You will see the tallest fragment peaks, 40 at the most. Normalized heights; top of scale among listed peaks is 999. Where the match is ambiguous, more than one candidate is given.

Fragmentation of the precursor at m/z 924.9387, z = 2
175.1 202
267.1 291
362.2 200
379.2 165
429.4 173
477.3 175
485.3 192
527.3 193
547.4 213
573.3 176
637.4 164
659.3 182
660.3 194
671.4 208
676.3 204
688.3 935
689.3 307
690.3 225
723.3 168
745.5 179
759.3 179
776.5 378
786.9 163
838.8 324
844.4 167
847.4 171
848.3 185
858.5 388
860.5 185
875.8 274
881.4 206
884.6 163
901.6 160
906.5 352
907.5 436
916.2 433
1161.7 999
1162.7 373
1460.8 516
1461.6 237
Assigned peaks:
y1: 175.1
y3-NH3: 362.2
y3: 379.2
b5: 573.3
y6-NH3: 659.3
a6: 660.3
b13++ or b6-NH3: 671.4
y6: 676.3
b6: 688.3
b6 isotope: 689.3
b7: 759.3
y15++: 838.8
b8: 860.5
precursor-H2O++: 916.2
y11: 1161.7
y11 isotope: 1162.7
Interpretation: GDRDEN[Deamidated]ATTVIPAEGFR
Certainty: high, 99%
Modifications: deamidation on N6; Monoisotopic mass: 1847.8650 Da; Precursor error: -1.1 ppm; Explained intensity: 48%; Backbone bonds with an ion: 8 of 16; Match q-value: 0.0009; Stretches of unproven order: G1-D2, R3-E5, T9-I11, P12-E14, G15-F16

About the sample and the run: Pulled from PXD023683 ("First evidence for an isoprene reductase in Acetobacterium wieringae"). The sample: organism: enrichment culture (Acetobacterium wieringae and Comamonas sp.); material: cells; medium: H2/bicarbonate minimal medium; treatment: no isoprene; time: 10 days. Protease: trypsin. Measured on Orbitrap Fusion Lumos (HCD). Low-resolution MS/MS; allow 0.5 m/z on fragment masses.